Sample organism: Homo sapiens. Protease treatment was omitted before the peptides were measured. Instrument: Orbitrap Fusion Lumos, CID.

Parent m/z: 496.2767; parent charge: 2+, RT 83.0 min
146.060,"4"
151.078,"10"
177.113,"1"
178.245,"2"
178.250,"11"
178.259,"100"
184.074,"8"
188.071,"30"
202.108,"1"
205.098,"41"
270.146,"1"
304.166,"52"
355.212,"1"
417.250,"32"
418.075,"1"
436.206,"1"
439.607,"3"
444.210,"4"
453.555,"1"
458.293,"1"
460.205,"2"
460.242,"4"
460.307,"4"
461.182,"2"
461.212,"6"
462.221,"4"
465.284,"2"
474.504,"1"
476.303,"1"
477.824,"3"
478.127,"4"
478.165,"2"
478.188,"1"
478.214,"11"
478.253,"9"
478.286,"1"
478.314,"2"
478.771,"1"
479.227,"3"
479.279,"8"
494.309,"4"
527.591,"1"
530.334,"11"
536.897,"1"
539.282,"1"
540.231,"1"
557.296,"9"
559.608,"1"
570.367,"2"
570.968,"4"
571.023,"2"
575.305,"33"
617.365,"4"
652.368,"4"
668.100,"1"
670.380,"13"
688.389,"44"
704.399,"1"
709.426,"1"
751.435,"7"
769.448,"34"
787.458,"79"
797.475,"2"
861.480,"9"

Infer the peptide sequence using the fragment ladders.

Neutral precursor mass: 990.539 Da, from m/z 496.2767 at charge 2+.

y series (read from the C-terminus; start 19.018, water plus a proton):
y1 205.098: +186.080 = W
y2 304.166: +99.068 = V
y3 417.250: +113.084 = L/I
y4 530.334: +113.084 = L/I
y5 617.365: +87.031 = S
y6 704.399: +87.034 = S
The whole peptide (MH+) lies 287.15 above the last y ion, matching perhaps M + R (order unknown)

The b series is read from the N-terminus and starts from a proton (1.007):
b? 462.221: +461.214 = an unread stretch
b? 575.305: +113.084 = L/I
b? 688.389: +113.084 = L/I
b? 787.458: +99.069 = V
How far from the last b ion to MH+ minus water? 186.08 = W

These steps get as far as {287.15}SSLLVW, leaving the gaps open. Leu and Ile weigh the same, so both are written L.

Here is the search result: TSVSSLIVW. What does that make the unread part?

Gap 287.15 -> TSV (287.148)
The whole peptide comes to 990.539 Da, against 990.539 measured.

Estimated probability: 99%
Identified fragments: 205.098 (y1) | 270.146 (b3-H2O) | 304.166 (y2) | 417.250 (y3) | 444.210 (b5-H2O) | 462.221 (b5) | 530.334 (y4) | 557.296 (b6-H2O) | 575.305 (b6) | 617.365 (y5) | 670.380 (b7-H2O) | 688.389 (b7) | 704.399 (y6) | 769.448 (b8-H2O) | 787.458 (b8)